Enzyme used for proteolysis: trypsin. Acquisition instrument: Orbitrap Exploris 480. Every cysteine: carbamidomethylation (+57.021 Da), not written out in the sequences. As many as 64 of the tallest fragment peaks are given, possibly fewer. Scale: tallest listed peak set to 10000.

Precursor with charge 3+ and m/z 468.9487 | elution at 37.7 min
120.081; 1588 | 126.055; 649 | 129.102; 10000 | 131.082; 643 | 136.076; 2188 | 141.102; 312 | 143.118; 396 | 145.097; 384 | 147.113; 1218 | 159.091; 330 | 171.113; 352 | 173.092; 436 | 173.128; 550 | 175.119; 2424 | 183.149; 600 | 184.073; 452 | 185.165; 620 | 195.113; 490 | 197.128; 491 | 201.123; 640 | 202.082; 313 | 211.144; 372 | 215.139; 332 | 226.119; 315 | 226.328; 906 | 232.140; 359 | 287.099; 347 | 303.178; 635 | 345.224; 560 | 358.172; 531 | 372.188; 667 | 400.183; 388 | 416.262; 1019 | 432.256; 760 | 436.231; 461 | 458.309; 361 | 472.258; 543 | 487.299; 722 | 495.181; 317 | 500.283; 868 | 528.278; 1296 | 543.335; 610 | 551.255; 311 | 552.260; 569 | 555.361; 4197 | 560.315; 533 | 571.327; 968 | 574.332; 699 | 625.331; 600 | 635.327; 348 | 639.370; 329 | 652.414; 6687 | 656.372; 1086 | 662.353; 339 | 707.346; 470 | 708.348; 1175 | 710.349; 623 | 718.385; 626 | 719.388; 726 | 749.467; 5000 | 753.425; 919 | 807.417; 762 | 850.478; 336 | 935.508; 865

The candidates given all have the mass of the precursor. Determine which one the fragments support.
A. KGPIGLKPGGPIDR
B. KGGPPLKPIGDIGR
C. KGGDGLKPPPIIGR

Choose C, KGGDGLKPPPIIGR. Ion matches (b and y): 2 for A, 3 for B and 12 for C.

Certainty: 99%
Matched peaks:
175.119 y1
232.140 y2
345.224 y3
458.309 y4
555.361 y5
652.414 y6
749.467 y7
358.172 b4
528.278 b6
656.372 b7
753.425 b8
850.478 b9
226.119 b3-NH3
500.283 a6
287.099 int GGDG
Likely interfering peptide: KPM[+15.9949]VVLGSSALQR/3 at m/z 467.93, with y2 303.178, y3 416.262, b4 472.258, y4 487.299, b5 571.327, y5 574.332, y7 718.385